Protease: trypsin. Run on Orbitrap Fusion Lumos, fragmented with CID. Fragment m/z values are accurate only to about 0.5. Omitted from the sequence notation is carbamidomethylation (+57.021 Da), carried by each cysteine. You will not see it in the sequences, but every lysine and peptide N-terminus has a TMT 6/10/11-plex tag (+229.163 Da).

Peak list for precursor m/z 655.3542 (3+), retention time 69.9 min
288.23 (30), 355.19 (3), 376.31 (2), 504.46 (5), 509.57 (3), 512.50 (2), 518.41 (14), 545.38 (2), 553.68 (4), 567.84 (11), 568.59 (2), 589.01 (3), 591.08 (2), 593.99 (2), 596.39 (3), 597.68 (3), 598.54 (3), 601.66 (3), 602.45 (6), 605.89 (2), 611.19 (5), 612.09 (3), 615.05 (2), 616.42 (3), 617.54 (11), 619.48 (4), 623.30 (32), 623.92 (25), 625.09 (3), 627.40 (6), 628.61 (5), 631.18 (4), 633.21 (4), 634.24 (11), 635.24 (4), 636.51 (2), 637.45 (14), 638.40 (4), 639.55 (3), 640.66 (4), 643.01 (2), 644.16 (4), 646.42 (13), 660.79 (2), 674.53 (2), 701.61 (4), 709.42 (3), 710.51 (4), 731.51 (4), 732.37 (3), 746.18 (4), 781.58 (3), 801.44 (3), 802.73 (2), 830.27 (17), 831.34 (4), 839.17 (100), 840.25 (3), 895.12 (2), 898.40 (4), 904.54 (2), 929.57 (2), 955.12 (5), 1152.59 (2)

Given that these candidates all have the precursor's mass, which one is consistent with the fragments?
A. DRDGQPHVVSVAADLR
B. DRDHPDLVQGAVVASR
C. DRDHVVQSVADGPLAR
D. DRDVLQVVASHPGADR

Answer: A, DRDGQPHVVSVAADLR. b and y ion matches: 21 for A, 7 for B, 7 for C and 8 for D.

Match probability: 99%
Fragment matches: 288.23 = y2; 518.41 = b7²⁺; 567.84 = b8²⁺; 617.54 = b9²⁺; 637.45 = y12-H2O²⁺; 644.16 = y6; 646.42 = y12²⁺; 660.79 = b10²⁺; 839.17 = b14²⁺; 898.40 = b6; 929.57 = y9